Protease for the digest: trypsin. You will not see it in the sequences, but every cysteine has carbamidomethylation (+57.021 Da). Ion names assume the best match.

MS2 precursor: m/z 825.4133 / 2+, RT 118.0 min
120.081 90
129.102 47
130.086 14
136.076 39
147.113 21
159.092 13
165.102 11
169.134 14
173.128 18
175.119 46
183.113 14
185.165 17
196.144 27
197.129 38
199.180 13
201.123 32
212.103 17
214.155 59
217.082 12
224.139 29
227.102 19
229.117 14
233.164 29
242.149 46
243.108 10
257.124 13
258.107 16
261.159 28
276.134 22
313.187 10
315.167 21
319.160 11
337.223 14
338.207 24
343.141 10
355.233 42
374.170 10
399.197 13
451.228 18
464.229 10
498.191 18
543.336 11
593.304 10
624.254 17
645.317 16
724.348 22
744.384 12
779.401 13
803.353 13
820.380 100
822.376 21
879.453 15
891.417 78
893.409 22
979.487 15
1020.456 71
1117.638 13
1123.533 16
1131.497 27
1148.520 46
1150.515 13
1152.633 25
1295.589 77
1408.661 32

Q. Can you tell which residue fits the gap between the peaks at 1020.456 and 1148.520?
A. The gap comes to 128.064. The residue that fits is glutamine (Q), residue mass 128.059.

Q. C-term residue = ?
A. Arginine, symbol R.

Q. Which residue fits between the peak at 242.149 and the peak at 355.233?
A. Measured gap 113.084 versus residue mass 113.084: a match to leucine or isoleucine (L/I).

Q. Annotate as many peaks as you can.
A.
y1 +R 175.12
y4 +TMG 464.23
y5 +C 624.25
y7 +PV 820.38
y8 +A 891.42
y9 +E 1020.46
y10 +Q 1148.52
y11 +F 1295.59
y12 +L 1408.66
b2 +QL 242.15
b3 +L 355.23
y7-17 803.35
y10-17 1131.50
b2-18 224.14
b3-18 337.22
b3-17 338.21
a2 214.16
PV-28 internal 169.13
PV internal 197.13
LF-28 internal 233.16
QE internal 258.11
LF internal 261.16
FQ internal 276.13
immonium F 120.08

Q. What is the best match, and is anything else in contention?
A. QLLFQEAPVCTMGR, probability 99%